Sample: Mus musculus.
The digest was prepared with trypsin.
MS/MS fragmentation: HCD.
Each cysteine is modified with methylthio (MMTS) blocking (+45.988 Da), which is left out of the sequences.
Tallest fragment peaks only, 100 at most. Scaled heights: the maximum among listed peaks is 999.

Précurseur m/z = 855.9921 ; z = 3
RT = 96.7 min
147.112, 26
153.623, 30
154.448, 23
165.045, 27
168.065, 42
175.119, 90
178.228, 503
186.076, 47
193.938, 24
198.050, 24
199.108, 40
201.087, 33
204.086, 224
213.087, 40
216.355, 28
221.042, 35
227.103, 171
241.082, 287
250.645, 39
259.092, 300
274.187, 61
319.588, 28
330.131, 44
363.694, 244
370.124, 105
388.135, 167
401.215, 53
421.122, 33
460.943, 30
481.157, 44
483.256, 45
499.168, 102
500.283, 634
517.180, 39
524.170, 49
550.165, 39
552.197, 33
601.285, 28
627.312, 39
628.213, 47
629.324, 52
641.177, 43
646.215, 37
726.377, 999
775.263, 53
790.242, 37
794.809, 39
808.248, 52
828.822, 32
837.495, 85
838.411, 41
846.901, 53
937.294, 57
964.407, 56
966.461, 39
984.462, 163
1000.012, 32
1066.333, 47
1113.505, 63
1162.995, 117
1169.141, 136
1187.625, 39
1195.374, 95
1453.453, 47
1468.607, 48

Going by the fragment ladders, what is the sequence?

For precursor m/z 855.9921 and charge 3+: neutral mass 2564.954 Da.

Here is the y series, read from the C-terminus and starting from water plus a proton (19.018):
y2 274.187: +255.169 = tentatively R + V, order unknown
y4 500.283: +226.096 = tentatively E + P, order unknown
y5 629.324: +129.041 = E
y6 726.377: +97.053 = P
y8 984.462: +258.085 = a mass that would fit E + E
y9 1113.505: +129.043 = E
Gap between the last y ion and the whole peptide (MH+): 1452.46 = a gap (residues unknown)

b ions, from the N-terminus, starting at a proton (1.007):
b2 221.042: +220.035 = tentatively A + C(+45.99), order unknown
b4 421.122: +200.080 = tentatively A + E, order unknown
b5 550.165: +129.043 = E
b7 808.248: +258.083 = a mass that would fit E + E
b8 937.294: +129.046 = E
b9 1066.333: +129.039 = E
b10 1195.374: +129.041 = E
b12 1453.453: +258.079 = a mass that would fit E + E

So far the sequence reads [220.035][200.080]E[258.083]EEE[258.079]E[258.085]PE[226.096][255.169], with masses in place of the unread parts.

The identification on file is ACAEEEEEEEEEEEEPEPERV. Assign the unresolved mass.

220.035 Da is AC[+45.9877], whose residues add up to 220.034.
200.080 Da is AE, whose residues add up to 200.080.
258.083 Da is EE, whose residues add up to 258.085.
258.079 Da is EE, whose residues add up to 258.085.
258.085 Da is EE, whose residues add up to 258.085.
226.096 Da is PE, whose residues add up to 226.095.
255.169 Da is RV, whose residues add up to 255.170.
The peptide's calculated mass is 2564.953 Da.

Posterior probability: 99%
Fragment matches: 726.377 y6 | 500.283 y4 | 259.092 EE internal | 241.082 EE-H2O internal | 363.694 y6²⁺ | 227.103 EP internal | 388.135 EEE internal | 984.462 y8 | 370.124 EEE-H2O internal | 1195.374 b10 | 1113.505 y9 | 274.187 y2 | 937.294 b8 | 629.324 y5 | 808.248 b7 | 1066.333 b9 | 1453.453 b12 | 483.256 y4-NH3 | 330.131 AEE internal | 199.108 EP-CO internal | 550.165 b5 | 250.645 y4²⁺ | 966.461 y8-H2O | 517.180 EEEE internal | 790.242 b7-H2O | 221.042 b2 | 201.087 AE internal | 421.122 b4